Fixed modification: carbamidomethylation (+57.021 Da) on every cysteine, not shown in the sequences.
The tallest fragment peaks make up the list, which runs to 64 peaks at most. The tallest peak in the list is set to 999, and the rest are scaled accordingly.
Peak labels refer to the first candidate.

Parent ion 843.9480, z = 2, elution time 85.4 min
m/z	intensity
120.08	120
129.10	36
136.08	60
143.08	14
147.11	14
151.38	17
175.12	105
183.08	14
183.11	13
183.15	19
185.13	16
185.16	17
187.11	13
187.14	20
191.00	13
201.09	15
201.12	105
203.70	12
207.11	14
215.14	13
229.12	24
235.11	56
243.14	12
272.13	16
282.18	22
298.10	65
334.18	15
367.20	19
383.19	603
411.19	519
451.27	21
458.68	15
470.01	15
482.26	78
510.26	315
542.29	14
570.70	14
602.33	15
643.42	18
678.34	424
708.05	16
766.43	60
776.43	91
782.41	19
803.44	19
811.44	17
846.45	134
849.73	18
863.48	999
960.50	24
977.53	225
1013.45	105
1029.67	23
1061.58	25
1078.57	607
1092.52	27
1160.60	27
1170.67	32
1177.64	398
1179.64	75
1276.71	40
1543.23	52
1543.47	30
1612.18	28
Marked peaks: 175.12 y1 | 766.43 y6 | 863.48 y7 | 977.53 y8 | 1078.57 y9 | 1177.64 y10 | 1276.71 y11 | 183.08 b2 | 298.10 b3 | 411.19 b4 | 510.26 b5 | 846.45 y7-NH3 | 960.50 y8-NH3 | 383.19 a4 | 482.26 a5 | 183.11 int(VT-H2O) | 201.12 int(VT) | 207.11 int(FS-CO) | 229.12 int(DI) | 235.11 int(FS) | 120.08 imm(F)
Assignment: (-17.03)-QADIVVTNPPFSLFR (confidence 99%)
Modifications: cyclisation to pyroglutamate on the N-terminus
Formula: C79H119N19O22
Calculated monoisotopic mass: 1685.8777 Da
Precursor mass error: +2.2 ppm
Backbone bonds with an ion: 9 of 14
Observed mass: 1685.881 Da
Residues whose order the peaks leave open: Q1-A2, P10-F14

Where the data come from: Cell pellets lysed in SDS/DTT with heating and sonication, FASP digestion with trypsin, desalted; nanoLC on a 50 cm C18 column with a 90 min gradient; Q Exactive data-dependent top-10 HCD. Experimental condition: organism: Treponema phagedenis; material: cell pellet. enzyme=trypsin. What were the spectra measured on? Q Exactive.